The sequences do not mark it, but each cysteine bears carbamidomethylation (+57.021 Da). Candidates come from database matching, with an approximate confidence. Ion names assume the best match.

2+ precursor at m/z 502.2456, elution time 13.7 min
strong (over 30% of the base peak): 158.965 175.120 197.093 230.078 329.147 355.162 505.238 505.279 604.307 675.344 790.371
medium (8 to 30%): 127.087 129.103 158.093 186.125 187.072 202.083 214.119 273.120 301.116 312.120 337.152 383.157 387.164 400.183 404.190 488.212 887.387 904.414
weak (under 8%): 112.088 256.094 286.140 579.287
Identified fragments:
  175.120 y1 +R
  404.190 y3 +ND
  505.238 y4 +T
  604.307 y5 +V
  675.344 y6 +A
  790.371 y7 +D
  904.414 y8 +N
  214.119 b2 +VN
  329.147 b3 +D
  400.183 b4 +A
  158.093 y1-NH3
  273.120 y2-NH3
  387.164 y3-NH3
  488.212 y4-NH3
  887.387 y8-NH3
  197.093 b2-NH3
  312.120 b3-NH3
  383.157 b4-NH3
  186.125 a2
  187.072 int(DA)
  202.083 int(ND-CO)
  230.078 int(ND)
  286.140 int(DAV)
  301.116 int(NDA)
  112.088 imm(R-NH3)
Proposed sequence: VNDAVTNDR (very strong, 99%)
Calculated monoisotopic mass: 1002.4730 Da
Precursor error: +3.6 ppm
Matched intensity: 83%
Bonds covered: 7 of 8
Measured neutral mass: 1002.477 Da
Order not fixed by the main ion series: N7-D8

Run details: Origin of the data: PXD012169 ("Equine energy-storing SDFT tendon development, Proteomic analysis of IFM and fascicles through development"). The sample comes from Equus caballus. Sample details: material: superficial digital flexor tendon interfascicular matrix. Digestion of the proteins employed trypsin. MS instrument: Q Exactive.